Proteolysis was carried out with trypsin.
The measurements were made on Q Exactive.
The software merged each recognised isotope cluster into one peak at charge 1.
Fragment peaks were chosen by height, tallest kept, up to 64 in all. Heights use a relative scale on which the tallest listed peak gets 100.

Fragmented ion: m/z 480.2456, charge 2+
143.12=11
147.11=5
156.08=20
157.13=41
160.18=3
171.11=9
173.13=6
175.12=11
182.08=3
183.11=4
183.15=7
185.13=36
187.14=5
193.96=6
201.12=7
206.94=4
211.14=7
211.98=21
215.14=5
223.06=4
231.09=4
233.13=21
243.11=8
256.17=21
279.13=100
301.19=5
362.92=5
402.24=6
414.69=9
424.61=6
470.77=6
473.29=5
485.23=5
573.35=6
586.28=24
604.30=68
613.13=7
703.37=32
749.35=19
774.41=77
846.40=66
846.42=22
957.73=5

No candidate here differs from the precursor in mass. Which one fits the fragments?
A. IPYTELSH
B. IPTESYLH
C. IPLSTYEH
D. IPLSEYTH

A - IPYTELSH. b and y ions matched to peaks: 7 for A, 4 for B, 4 for C and 5 for D.

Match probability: 0.99
Fragment annotation: {"y(1)": 156.08, "y(2)": 243.11, "y(4)": 485.23, "y(5)": 586.28, "y(6)": 749.35, "y(7)": 846.40, "b(2)": 211.14, "y(7)-18(2+)": 414.69, "a(2)": 183.15}